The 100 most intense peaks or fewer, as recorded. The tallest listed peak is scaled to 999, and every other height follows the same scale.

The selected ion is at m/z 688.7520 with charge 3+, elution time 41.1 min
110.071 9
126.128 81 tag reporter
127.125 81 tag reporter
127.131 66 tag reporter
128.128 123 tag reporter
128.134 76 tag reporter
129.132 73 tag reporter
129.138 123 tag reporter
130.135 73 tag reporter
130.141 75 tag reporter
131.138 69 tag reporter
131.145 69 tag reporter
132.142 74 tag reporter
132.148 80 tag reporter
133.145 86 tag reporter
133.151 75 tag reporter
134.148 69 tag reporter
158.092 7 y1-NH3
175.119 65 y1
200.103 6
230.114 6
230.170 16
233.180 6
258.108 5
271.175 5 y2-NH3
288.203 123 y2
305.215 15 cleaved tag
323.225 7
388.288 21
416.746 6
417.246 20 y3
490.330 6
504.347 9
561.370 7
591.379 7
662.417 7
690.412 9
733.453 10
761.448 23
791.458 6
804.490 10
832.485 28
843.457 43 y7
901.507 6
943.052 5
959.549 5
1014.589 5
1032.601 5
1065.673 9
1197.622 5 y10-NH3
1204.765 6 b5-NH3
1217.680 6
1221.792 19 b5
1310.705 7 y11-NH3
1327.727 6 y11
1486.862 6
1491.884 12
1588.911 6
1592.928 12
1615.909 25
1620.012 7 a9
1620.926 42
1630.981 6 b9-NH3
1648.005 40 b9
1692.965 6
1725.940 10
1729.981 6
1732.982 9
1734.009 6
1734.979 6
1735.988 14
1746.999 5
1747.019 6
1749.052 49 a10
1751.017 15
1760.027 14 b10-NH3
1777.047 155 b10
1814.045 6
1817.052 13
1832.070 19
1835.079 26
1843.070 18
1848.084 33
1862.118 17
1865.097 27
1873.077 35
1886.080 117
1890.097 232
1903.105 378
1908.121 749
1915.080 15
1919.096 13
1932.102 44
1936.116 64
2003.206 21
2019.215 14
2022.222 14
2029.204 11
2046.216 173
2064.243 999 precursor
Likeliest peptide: (tmtpro)-K(tmtpro)LSQRPTVEELR
Certainty: good
Mods: a TMTpro tag on the N-terminus and a TMTpro tag on K1 | Molecular formula: C78[13C]14H160N22[15N]4O26 | Precursor mass error: -0.3 ppm | Share of listed intensity explained: 54% | Bond coverage: 5 of 11 | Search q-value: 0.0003 | Protein match: Phosphatase and actin regulator 1 (Phactr1, P62024) | Precursor neutral mass: 2063.234 Da

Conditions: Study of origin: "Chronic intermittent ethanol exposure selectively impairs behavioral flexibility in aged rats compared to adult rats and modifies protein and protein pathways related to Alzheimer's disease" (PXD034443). Sample: Rattus norvegicus. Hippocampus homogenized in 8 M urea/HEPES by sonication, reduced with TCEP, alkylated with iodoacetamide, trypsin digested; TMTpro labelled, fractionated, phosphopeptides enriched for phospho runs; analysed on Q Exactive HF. Sample details: material: hippocampus; time: young adult (8 weeks old at start); tmt mix: ethanol gavage and water gavage rats; fraction: 11. The protease here was trypsin. Spectrometer: Q Exactive HF.